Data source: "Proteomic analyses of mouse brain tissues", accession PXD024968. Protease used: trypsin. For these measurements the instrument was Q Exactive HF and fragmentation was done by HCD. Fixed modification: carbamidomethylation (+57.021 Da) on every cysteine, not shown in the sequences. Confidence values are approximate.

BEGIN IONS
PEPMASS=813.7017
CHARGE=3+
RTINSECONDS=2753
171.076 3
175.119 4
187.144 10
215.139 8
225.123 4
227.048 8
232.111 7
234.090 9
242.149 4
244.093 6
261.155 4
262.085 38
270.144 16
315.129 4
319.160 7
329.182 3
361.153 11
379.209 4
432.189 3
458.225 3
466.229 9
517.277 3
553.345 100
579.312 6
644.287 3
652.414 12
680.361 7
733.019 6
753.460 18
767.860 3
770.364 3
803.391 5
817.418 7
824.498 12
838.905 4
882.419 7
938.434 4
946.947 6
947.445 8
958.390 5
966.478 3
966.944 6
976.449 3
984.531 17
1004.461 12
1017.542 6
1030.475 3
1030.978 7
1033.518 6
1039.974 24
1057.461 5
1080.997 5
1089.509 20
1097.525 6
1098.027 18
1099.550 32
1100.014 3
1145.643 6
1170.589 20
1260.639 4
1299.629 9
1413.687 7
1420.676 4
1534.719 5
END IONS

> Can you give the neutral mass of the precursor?
By the relation M = (m/z − 1.00728) × 3, M is 2438.083 Da.

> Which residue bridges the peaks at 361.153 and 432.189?
Gap: 71.036 | Match: alanine (A) | Residue mass: 71.037

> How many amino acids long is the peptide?
22 amino acid residues.

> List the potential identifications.
TCVADESAANCDKSLHTLFGDK [secure, 99%]

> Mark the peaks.
234.090  a2
262.085  b2
319.160  y3
361.153  b3
432.189  b4
466.229  y4
579.312  y5
680.361  y6
767.860  y13^2
803.391  y14^2
817.418  y7
838.905  y15^2
882.419  y16^2
938.434  y17-17^2
946.947  y17^2
947.445  y17^2 M+1
1004.461  y18^2
1017.542  y9
1030.978  y19-18^2
1039.974  y19^2
1080.997  y20-17^2
1089.509  y20^2
1420.676  y12
1534.719  y13
Likely co-fragmented peptide: TLNEADCATVPPAIR, 2+, precursor 814.41. Ions: y1 175.119, b2 215.139, b3 329.182, b4 458.225, y5 553.345, b6 644.287, y6 652.414, y7 753.460, y8 824.498, y9 984.531, y10 1099.550, y11 1170.589, y12 1299.629